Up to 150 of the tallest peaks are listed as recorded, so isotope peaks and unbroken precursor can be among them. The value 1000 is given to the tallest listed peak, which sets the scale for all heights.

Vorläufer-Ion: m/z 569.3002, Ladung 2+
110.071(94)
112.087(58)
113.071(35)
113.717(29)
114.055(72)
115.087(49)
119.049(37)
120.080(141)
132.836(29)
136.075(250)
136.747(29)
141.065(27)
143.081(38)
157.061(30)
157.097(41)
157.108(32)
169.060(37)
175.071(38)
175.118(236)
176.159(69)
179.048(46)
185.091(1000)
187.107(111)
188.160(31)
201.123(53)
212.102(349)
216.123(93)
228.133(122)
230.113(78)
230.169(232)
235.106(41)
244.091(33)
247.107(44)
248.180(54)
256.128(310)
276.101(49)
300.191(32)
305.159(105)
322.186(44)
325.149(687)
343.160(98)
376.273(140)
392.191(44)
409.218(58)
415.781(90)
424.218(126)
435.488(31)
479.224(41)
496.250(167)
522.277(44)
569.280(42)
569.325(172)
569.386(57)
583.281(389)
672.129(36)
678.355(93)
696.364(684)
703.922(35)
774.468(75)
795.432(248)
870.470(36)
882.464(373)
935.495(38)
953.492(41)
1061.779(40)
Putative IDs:
1. [+42.0106]-AAASVISSSFR (99%)
Mods: acetylation on the N-terminus; Matched intensity: 75%; Backbone bonds with an ion: 10 of 10; From protein: Uncharacterized protein (NEMVEDRAFT_v1g240749, A7RUA4); Measured neutral mass: 1136.586 Da; Residues whose order the peaks leave open: none
Fragment assignments:
112.09: R-NH3 immonium
114.06: b1
115.09: int(AA-CO)
120.08: F immonium
143.08: int(AA)
157.06: int(SS-H2O)
157.10: a2
157.11: y1-H2O
175.07: int(SS)
175.12: y1
185.09: b2
187.11: int(SV)
201.12: int(IS)
212.10: int(AAS-H2O)
228.13: a3
230.11: int(AAS)
235.11: int(SF)
256.13: b3
300.19: int(SVI)
305.16: y2-NH3
322.19: y2
325.15: b4-H2O
343.16: b4
392.19: y3-NH3
409.22: y3
424.22: b5-H2O
479.22: y4-NH3
496.25: y4
583.28: y5
678.36: y6-H2O
696.36: y6
795.43: y7
882.46: y8
935.50: y9-H2O
953.49: y9

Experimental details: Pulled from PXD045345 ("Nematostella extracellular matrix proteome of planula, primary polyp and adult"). Origin (species): Nematostella vectensis. Experimental condition: material: decellularized mesoglea (extracellular matrix). Peptides were produced with trypsin as the protease. MS used: Q Exactive.